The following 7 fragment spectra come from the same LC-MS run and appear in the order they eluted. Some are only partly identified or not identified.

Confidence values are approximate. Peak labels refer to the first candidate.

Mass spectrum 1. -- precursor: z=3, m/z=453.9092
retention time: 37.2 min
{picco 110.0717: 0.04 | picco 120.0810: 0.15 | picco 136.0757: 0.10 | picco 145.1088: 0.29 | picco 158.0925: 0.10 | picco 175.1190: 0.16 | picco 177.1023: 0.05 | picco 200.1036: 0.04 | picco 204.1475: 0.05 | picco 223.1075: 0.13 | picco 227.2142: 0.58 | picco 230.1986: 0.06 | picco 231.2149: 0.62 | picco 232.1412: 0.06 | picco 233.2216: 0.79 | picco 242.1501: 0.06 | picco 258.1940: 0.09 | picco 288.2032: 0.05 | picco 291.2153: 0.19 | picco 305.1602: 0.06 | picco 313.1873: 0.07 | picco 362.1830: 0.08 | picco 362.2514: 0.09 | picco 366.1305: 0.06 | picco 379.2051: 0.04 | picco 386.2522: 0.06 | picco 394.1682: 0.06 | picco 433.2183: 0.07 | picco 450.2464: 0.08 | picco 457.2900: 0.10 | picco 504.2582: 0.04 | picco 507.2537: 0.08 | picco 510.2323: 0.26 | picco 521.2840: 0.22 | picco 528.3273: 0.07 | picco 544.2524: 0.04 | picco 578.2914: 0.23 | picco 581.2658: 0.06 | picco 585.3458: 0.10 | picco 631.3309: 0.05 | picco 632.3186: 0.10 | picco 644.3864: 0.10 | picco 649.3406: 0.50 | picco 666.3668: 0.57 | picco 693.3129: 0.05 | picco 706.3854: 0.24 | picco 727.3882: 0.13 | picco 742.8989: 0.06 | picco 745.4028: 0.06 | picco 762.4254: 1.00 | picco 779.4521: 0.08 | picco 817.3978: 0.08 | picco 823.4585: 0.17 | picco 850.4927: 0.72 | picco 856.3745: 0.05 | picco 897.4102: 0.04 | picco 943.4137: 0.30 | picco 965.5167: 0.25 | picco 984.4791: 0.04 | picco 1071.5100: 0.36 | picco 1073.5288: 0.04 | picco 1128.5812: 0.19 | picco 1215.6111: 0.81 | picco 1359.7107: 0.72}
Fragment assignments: no ion series assigned
Proposed sequence: unknown

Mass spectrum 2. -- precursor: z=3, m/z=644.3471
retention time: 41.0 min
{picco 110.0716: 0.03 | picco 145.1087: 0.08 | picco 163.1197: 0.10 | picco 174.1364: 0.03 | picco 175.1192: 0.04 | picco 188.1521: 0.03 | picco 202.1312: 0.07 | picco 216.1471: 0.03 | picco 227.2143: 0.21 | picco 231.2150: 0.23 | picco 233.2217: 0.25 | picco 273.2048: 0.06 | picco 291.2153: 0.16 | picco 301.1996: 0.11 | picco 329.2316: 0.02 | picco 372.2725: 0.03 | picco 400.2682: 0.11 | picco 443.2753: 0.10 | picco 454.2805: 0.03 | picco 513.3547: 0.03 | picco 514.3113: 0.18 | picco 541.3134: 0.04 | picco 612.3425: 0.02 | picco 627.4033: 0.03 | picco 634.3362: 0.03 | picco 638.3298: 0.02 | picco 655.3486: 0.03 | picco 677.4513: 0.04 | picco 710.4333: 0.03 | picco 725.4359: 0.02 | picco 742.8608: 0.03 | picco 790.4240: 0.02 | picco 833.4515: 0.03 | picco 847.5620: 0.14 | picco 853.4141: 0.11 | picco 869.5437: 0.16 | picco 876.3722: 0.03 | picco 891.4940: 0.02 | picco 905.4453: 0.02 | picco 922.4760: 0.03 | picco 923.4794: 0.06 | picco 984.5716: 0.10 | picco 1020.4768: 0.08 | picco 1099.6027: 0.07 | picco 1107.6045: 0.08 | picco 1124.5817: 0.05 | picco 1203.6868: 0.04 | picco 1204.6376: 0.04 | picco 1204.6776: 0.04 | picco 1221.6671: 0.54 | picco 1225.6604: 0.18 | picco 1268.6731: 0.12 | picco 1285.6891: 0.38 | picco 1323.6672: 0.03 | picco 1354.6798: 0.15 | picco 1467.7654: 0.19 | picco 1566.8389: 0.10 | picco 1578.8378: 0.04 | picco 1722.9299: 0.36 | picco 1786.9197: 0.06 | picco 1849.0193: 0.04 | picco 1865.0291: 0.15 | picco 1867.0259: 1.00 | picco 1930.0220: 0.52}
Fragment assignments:
| m/z | ion |
|---|---|
| 291.2153 | y1 +K(+144.10) |
| 677.4513 | y4 +GGK(+144.10) |
| 847.5620 | y6 +GI |
| 984.5716 | y7 +D(+21.98) |
| 1099.6027 | y8 +D |
| 202.1312 | b1 +(+144.10)-G |
| 301.1996 | b2 +V |
| 400.2682 | b3 +V |
| 513.3547 | b4 +L |
| 1354.6798 | y11-CH4SO |
| 1467.7654 | y12-CH4SO |
| 1566.8389 | y13-CH4SO |
| 1020.4768 | b9-CH4SO |
| 174.1364 | a1 |
| 273.2048 | a2 |
| 372.2725 | a3 |
| 145.1087 | cleaved tag |
Proposed sequence: (+144.10)-GVVLGM(+15.99)DDDGIGGK(+144.10)K(+144.10) with a sodium ion in place of a proton (+21.982 Da) (unlocalised) (possible)

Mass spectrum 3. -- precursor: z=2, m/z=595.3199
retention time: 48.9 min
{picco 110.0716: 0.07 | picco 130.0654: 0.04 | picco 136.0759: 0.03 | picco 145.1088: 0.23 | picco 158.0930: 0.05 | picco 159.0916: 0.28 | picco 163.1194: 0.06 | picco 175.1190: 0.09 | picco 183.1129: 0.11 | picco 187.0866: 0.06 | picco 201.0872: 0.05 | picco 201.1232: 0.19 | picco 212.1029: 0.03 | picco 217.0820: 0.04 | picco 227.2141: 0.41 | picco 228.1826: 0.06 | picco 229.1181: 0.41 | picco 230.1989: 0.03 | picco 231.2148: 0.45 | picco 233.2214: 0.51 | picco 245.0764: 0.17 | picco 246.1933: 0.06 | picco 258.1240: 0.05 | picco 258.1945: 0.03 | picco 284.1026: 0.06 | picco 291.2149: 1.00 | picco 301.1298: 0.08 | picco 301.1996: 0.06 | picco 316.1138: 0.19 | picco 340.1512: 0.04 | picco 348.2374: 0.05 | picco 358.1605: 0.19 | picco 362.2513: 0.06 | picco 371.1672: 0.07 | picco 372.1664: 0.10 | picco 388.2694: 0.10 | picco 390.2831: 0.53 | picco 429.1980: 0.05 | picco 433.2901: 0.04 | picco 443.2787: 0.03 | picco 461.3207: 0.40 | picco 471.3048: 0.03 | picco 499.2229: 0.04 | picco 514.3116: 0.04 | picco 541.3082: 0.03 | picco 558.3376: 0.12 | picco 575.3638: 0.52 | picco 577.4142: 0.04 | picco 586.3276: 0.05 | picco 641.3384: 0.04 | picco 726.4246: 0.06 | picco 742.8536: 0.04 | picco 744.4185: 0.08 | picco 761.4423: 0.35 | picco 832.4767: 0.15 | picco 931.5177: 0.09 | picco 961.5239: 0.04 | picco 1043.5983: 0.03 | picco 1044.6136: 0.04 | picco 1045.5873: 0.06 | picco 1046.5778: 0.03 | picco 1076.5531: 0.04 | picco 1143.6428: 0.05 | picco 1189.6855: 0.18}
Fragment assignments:
| m/z | ion |
|---|---|
| 291.2149 | y1 +K(+144.10) |
| 390.2831 | y2 +V |
| 461.3207 | y3 +A |
| 575.3638 | y4 +N |
| 761.4423 | y5 +W |
| 832.4767 | y6 +A |
| 961.5239 | y7 +E |
| 1076.5531 | y8 +D |
| 229.1181 | b2 +LD |
| 358.1605 | b3 +E |
| 429.1980 | b4 +A |
| 558.3376 | y4-NH3 |
| 744.4185 | y5-NH3 |
| 340.1512 | b3-H2O |
| 201.1232 | a2 |
| 201.0872 | int(EA) |
| 217.0820 | int(DE-CO) |
| 245.0764 | int(DE) |
| 258.1240 | int(AW) |
| 301.1298 | int(WN) |
| 316.1138 | int(DEA) |
| 372.1664 | int(AWN) |
| 159.0916 | Imm-W |
| 145.1088 | cleaved tag |
Proposed sequence: LDEAWNAVK(+144.10) (confident)
Chemical formula: C51[13C]3H84N13[15N]O16
Source protein: Polyribonucleotide nucleotidyltransferase (pnp, Q5F9Q7)

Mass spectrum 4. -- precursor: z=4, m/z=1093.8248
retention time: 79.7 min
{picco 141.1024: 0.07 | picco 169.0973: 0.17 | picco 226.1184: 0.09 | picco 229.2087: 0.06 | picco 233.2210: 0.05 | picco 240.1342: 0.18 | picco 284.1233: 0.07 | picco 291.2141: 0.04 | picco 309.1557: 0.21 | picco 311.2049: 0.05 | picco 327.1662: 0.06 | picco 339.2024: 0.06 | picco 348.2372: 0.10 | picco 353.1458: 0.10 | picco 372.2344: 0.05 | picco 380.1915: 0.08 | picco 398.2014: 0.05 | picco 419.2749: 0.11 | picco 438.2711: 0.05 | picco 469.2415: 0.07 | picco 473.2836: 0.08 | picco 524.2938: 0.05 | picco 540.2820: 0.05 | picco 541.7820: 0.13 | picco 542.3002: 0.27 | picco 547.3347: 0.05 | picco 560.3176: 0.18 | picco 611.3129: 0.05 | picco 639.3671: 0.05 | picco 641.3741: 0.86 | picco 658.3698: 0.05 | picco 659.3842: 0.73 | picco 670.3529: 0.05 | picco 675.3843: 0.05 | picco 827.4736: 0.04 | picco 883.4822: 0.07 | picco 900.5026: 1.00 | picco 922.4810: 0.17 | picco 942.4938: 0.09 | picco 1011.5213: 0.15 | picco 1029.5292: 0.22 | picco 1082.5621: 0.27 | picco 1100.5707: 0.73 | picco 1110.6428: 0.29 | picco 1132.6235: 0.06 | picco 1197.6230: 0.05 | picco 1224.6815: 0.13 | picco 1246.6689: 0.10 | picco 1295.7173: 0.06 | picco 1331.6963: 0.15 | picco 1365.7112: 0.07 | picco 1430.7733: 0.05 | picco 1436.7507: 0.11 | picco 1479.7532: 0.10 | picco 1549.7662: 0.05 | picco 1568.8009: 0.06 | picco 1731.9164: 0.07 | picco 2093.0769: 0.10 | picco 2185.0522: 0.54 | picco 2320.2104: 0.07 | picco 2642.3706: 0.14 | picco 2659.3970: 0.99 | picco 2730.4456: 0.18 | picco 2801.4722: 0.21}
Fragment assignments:
| m/z | ion |
|---|---|
| 291.2141 | y1 +K(+144.10) |
| 1082.5621 | y8 |
| 541.7820 | y8 2+ |
| 883.4822 | y15 2+ |
| 1011.5213 | y27 3+ |
| 900.5026 | b9 |
Proposed sequence: (+144.10)-SVSLPSGGAIVIDHTEALVSIDVN(+0.98)SARATRGADIEDTAFK(+144.10) (unlikely); alternatively (+144.10)-SVSLPSGGAIVIDHTEALVSIDVNSARATRGADIEDTAFK(+144.10) picked at isotope +1 (unlikely)
The 1 Da shift has two readings: isotope or deamidation.

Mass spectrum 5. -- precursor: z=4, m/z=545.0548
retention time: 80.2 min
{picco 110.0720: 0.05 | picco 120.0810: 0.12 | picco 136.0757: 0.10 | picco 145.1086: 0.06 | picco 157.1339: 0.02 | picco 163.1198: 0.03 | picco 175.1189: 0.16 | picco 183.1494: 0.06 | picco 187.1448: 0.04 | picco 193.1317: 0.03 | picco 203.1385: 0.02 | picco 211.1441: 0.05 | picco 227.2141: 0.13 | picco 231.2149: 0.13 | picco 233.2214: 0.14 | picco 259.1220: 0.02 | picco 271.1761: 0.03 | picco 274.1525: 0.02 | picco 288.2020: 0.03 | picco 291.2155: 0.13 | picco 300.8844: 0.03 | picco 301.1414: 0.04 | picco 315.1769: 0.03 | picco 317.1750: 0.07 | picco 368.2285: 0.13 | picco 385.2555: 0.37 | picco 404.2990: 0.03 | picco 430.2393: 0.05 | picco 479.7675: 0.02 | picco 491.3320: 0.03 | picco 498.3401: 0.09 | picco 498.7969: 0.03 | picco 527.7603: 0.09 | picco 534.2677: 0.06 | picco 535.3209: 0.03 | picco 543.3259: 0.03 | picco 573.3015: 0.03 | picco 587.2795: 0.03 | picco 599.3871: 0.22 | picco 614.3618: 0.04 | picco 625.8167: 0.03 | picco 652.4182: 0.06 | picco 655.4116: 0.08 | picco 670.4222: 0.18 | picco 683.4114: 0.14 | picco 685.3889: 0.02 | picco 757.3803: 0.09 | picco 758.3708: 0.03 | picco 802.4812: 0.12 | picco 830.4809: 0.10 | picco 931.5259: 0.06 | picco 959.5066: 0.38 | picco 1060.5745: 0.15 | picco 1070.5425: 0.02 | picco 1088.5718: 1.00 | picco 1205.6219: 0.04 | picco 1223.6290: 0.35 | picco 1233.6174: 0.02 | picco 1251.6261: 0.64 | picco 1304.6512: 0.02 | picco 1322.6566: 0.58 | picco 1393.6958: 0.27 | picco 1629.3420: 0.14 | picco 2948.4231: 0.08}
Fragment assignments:
| m/z | ion |
|---|---|
| 175.1189 | y1 +R |
| 288.2020 | y2 +L |
| 385.2555 | y3 +P |
| 193.1317 | y3 2+ |
| 498.3401 | y4 +L |
| 599.3871 | y5 +T |
| 670.4222 | y6 +A |
| 274.1525 | b1 +(+144.10)-E |
| 683.4114 | b3 +K(+144.10)H |
| 830.4809 | b4 +F |
| 959.5066 | b5 +E |
| 1088.5718 | b6 +E |
| 1251.6261 | b7 +Y |
| 1322.6566 | b8 +A |
| 1393.6958 | b9 +A |
| 271.1761 | y2-NH3 |
| 368.2285 | y3-NH3 |
| 652.4182 | y6-H2O |
| 1070.5425 | b6-H2O |
| 1233.6174 | b7-H2O |
| 1304.6512 | b8-H2O |
| 655.4116 | a3 |
| 802.4812 | a4 |
| 931.5259 | a5 |
| 1223.6290 | a7 |
| 183.1494 | int(LP-CO) |
| 211.1441 | int(LP) |
| 110.0720 | Imm-H |
| 120.0810 | Imm-F |
| 136.0757 | Imm-Y |
| 145.1086 | cleaved tag |
Proposed sequence: (+144.10)-EK(+144.10)HFEEYAALATLPLR picked at isotope +1 (confident)
Chemical formula: C95[13C]6H158N24[15N]2O27
Source protein: Lon protease (lon, A0A6G7API9)

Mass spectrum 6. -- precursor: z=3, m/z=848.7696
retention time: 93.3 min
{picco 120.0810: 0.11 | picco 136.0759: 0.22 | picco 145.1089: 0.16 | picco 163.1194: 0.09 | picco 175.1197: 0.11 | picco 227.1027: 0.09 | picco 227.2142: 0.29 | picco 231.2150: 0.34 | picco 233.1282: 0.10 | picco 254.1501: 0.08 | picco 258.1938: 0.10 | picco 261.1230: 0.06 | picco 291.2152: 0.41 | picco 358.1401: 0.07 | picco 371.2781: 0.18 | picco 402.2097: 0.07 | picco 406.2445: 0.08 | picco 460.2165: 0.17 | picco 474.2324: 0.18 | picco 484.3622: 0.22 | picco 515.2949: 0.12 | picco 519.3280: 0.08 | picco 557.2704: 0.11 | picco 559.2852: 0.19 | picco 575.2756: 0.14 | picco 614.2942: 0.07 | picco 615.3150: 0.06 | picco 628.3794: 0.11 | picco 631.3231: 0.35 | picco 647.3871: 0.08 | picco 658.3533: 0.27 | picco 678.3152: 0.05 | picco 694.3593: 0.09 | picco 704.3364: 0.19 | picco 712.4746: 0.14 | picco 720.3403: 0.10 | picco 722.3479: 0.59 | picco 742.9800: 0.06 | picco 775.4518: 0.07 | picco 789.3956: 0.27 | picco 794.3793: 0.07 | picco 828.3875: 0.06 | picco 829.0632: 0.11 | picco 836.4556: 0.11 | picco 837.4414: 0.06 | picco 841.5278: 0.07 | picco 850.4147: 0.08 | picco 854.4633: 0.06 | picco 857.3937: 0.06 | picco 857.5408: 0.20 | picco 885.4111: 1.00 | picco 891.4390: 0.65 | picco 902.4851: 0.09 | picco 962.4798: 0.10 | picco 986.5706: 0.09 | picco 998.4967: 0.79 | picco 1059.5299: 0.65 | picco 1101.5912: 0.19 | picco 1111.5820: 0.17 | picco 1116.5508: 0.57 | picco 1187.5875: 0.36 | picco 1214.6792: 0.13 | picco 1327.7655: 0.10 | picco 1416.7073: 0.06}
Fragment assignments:
| m/z | ion |
|---|---|
| 175.1197 | y1 +R |
| 631.3231 | y5 |
| 794.3793 | y6 +Y |
| 891.4390 | y7 +P |
| 962.4798 | y8 +A |
| 474.2324 | b3 +(+144.10)-VDD |
| 575.2756 | b4 +T |
| 722.3479 | b5 +F |
| 885.4111 | b6 +Y |
| 998.4967 | b7 +I |
| 1111.5820 | b8 +I |
| 614.2942 | y5-NH3 |
| 557.2704 | b4-H2O |
| 704.3364 | b5-H2O |
| 358.1401 | int(PEM) |
| 120.0810 | Imm-F |
| 136.0759 | Imm-Y |
| 145.1089 | cleaved tag |
Proposed sequence: (+144.10)-VDDTFYIIGTAAGP(+15.99)APYPEMVR picked at isotope +1 (likely)

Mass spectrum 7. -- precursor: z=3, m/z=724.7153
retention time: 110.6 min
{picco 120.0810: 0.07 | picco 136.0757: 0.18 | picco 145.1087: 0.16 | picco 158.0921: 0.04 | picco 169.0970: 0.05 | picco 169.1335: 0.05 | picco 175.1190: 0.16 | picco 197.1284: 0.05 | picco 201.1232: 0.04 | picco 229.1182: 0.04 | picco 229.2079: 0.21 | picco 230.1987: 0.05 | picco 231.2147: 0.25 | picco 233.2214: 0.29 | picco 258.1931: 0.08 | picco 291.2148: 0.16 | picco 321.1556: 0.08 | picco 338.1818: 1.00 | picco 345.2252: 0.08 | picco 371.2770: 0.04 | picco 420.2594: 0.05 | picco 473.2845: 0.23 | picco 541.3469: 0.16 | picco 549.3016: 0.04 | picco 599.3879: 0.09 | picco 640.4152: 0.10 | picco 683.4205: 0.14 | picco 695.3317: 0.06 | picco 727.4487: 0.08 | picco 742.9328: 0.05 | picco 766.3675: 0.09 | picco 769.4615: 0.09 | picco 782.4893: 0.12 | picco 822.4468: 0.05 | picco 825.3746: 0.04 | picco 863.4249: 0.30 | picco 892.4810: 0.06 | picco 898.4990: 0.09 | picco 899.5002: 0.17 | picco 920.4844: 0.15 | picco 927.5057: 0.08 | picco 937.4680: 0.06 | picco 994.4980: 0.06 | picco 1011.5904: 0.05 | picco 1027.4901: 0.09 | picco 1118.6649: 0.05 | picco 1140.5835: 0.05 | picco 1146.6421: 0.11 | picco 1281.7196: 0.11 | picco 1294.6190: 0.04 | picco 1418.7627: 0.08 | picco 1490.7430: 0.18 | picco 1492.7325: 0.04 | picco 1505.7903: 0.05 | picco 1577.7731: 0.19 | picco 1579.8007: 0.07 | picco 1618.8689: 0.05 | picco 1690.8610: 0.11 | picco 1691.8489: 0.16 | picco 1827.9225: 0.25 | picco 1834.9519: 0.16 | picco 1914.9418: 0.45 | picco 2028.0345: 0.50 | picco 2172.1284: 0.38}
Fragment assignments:
| m/z | ion |
|---|---|
| 175.1190 | y1 +R |
| 338.1818 | y2 +Y |
| 695.3317 | y5 +LED |
| 766.3675 | y6 +A |
| 863.4249 | y7 +P |
| 1827.9225 | y15 |
| 1914.9418 | y16 +S |
| 258.1931 | b1 +(+144.10)-L |
| 345.2252 | b2 +S |
| 541.3469 | b4 +PV |
| 640.4152 | b5 +V |
| 769.4615 | b6 +E |
| 920.4844 | b7 +E(+21.98) |
| 1146.6421 | b9 +IL |
| 1834.9519 | b15 |
| 158.0921 | y1-NH3 |
| 321.1556 | y2-NH3 |
| 230.1987 | a1 |
| 892.4810 | a7 |
| 2172.1284 | prec |
| 169.0970 | int(PA) |
| 169.1335 | int(PV-CO) |
| 197.1284 | int(PV) |
| 201.1232 | int(VE-CO) |
| 229.1182 | int(VE) |
| 136.0757 | Imm-Y |
| 145.1087 | cleaved tag |
Proposed sequence: (+144.10)-LSPVVEEILYPALEDYR and a sodium ion in place of a proton (+21.982 Da), position not fixed by the fragments (probable)
Source protein: Holliday junction branch migration complex subunit RuvB (ruvB, Q5F8L2)

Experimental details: This one is from Neisseria gonorrhoeae. The study compares the whole-cell proteomes of three extended-spectrum cephalosporin-resistant Neisseria gonorrhoeae clinical isolates with the susceptible reference strain ATCC 49226 to explore resistance mechanisms. All four strains were labelled with iTRAQ 4plex, mixed, and fractionated by high-pH reversed-phase chromatography before low-pH nano-LC-MS/MS. Experimental condition: material: cells; medium: GC agar; time: 20 h growth; extract: whole-cell lysate, tryptic peptides; itraq channels: reference strain ATCC 49226 (114) and three cephalosporin-resistant clinical isolates (115, 116, 117). The protein sample was treated with trypsin for digestion. Instrument | Q Exactive.